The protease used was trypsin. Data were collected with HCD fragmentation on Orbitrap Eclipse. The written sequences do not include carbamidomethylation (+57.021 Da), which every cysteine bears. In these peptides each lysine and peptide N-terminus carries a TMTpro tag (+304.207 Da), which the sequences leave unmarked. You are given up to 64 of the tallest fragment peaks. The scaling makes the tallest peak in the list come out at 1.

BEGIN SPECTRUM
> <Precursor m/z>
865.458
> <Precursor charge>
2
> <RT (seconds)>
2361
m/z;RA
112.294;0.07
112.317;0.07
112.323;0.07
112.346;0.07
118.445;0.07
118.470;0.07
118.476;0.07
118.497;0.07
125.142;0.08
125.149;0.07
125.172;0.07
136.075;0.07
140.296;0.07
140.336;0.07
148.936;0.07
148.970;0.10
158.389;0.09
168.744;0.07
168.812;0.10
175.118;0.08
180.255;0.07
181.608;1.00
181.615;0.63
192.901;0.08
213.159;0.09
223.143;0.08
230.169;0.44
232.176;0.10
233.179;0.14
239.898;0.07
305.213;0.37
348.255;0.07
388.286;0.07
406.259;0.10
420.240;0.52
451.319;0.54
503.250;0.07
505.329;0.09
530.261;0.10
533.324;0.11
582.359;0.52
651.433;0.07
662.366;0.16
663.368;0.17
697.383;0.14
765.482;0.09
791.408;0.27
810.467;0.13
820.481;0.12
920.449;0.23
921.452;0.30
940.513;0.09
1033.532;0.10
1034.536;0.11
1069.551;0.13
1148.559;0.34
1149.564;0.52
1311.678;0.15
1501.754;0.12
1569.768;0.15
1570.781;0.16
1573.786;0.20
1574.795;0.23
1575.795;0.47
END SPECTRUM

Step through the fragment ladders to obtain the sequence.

Precursor: m/z 865.458; charge: 2+; neutral mass: 1728.901 Da.

The y series goes from the C-terminus, and its starting value is water plus a proton (19.018):
y1 451.319: +432.301 = K(+304.21)
y2 582.359: +131.040 = M
y3 697.383: +115.024 = D
y4 810.467: +113.084 = L/I
Gap between the last y ion and the whole peptide (MH+): 919.44 = residues not identified by this step

b ladder (N-terminus first), start = proton (1.007):
b1 420.240: +419.233 = D with the terminal +304.21
b2 533.324: +113.084 = L/I
b3 662.366: +129.042 = E
b4 791.408: +129.042 = E
b5 920.449: +129.041 = E
b6 1033.532: +113.083 = L/I
b7 1148.559: +115.027 = D
Gap from the last b ion to MH+ - H2O: 563.34 = a gap that may be K(+304.21) + M (this step gives no order)

DLEEELDMK is the matched peptide, and its calculated mass is 1728.910 Da. Caveat: nothing in these steps tells L from I.

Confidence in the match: confident
Annotation:
451.32: y_1 +K
582.36: y_2 +M
697.38: y_3 +D
810.47: y_4 +L
420.24: b_1 +D
533.32: b_2 +L
662.37: b_3 +E
791.41: b_4 +E
920.45: b_5 +E
1033.53: b_6 +L
1148.56: b_7 +D
505.33: a_2
305.21: cleaved tag
1034.54: b_6 M+1